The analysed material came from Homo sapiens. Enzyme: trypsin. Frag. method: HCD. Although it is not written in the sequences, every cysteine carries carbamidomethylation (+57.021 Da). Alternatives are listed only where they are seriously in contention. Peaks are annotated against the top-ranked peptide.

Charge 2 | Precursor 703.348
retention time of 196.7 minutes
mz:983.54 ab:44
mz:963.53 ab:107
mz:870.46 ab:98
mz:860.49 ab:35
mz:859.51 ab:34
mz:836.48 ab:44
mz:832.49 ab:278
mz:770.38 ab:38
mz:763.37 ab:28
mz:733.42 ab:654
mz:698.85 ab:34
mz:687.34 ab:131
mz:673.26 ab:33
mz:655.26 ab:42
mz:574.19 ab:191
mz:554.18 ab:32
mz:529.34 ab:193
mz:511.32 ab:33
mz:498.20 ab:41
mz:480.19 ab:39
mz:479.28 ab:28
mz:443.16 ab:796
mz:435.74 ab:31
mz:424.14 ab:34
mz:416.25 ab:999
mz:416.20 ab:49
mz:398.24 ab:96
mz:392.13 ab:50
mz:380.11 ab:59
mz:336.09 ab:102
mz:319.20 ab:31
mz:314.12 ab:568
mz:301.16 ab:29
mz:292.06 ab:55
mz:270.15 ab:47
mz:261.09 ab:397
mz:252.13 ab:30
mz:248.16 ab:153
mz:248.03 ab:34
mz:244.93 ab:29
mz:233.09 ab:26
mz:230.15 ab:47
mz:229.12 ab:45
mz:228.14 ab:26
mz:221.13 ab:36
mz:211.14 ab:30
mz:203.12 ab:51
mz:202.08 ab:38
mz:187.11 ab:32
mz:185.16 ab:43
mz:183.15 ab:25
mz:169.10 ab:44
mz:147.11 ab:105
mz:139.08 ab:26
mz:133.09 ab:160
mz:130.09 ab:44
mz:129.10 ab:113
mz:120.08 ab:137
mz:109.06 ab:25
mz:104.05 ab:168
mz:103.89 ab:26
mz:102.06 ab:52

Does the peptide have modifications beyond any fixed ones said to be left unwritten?
Reportable modification: yes; cyclisation to pyroglutamate on the N-terminus.

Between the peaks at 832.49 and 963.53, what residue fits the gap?
Gap of 131.04 observed, consistent with residue mass 131.04 for methionine (M).

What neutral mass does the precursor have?
Evaluating 2 × (m/z − 1.00728) gives 1404.681 Da.

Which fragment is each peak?
147.11 is y1, 248.16 is y2, 319.20 is y3, 416.25 is y4, 529.34 is y5, 733.42 is y7, 832.49 is y8, 963.53 is y9, 314.12 is b3, 443.16 is b4, 574.19 is b5, 129.10 is y1-H2O, 130.09 is y1-NH3, 230.15 is y2-H2O, 398.24 is y4-H2O, 511.32 is y5-H2O, 655.26 is b6-H2O, 169.10 is int. PA, 183.15 is int. LP-CO, 211.14 is int. LP, 233.09 is int. ME-CO, 252.13 is int. PAT-H2O, 261.09 is int. ME, 270.15 is int. PAT, 392.13 is int. MEM, 102.06 is imm E, 104.05 is imm M, 120.08 is imm F

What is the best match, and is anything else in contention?
* (-17.03)-QAMEMVGFLPATK (99%)

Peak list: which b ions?
b3, b4 and b5.

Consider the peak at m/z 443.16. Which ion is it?
That's b4 at m/z 443.16, in other words the first 4 residues (QAME), charge 1+.

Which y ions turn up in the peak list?
y1, y2, y3, y4, y5, y7, y8 and y9.